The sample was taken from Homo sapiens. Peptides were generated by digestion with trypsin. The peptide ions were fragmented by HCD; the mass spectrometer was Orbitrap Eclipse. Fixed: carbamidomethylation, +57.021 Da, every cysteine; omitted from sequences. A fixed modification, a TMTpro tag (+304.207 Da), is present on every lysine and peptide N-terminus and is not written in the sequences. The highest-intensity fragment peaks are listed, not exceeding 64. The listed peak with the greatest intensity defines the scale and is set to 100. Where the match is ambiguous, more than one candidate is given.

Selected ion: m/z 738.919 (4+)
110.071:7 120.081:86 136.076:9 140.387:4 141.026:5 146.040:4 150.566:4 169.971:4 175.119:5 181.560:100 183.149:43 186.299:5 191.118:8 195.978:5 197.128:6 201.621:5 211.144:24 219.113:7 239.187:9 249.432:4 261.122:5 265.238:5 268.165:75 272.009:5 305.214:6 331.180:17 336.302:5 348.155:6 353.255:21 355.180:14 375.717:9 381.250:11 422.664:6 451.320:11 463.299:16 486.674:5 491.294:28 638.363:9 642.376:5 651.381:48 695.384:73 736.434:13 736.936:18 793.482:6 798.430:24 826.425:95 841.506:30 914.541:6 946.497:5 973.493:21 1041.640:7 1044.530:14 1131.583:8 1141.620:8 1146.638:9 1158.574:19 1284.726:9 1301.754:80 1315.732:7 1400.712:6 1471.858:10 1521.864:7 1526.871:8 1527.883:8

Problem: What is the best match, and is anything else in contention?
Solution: WFGMFANLPIGIPYSISFKR [0.99]

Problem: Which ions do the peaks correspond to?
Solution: 120.081: imm. F | 136.076: imm. Y | 175.119: y1 | 183.149: internal LP-CO | 191.118: internal FA-CO | 211.144: internal LP | 219.113: internal FA | 261.122: internal PY | 268.165: internal PIG | 305.214: cleaved tag | 348.155: internal PYS | 381.250: internal LPIG | 463.299: a1 | 491.294: b1 | 638.363: b2 | 642.376: y8-H2O++ | 651.381: y8++ | 695.384: b3 | 736.434: y10++ | 736.936: y10++ 13C | 798.430: a4 | 826.425: b4 | 973.493: b5 | 1041.640: y6 | 1044.530: b6 | 1158.574: b7 | 1284.726: y8-NH3 | 1301.754: y8 | 1471.858: y10

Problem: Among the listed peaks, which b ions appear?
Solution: b1, b2, b3, b4, b5, b6 and b7.